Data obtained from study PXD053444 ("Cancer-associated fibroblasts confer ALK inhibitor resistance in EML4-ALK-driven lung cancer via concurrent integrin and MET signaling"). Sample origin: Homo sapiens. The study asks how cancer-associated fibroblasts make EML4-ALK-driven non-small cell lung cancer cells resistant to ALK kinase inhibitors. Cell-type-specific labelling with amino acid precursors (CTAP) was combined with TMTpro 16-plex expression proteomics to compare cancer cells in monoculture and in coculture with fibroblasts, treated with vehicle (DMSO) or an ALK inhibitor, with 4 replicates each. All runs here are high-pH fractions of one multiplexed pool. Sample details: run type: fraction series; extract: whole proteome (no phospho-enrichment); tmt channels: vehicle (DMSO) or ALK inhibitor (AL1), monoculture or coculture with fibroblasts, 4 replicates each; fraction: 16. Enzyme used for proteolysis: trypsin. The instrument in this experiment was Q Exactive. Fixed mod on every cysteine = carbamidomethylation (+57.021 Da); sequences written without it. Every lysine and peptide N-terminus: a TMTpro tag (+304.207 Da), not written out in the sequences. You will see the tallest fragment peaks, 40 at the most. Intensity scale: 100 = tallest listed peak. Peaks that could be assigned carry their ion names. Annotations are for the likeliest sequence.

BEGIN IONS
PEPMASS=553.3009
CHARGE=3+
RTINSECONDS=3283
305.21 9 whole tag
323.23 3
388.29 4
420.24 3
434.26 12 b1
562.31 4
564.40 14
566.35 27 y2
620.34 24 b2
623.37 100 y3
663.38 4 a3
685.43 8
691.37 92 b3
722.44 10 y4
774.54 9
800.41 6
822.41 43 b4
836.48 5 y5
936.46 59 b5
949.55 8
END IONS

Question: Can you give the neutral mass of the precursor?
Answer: 1656.881 Da [(m/z − 1.00728) × 3].

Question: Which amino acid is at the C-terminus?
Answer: K, that is, lysine.

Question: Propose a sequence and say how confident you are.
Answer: EWAMNVGDK 0.99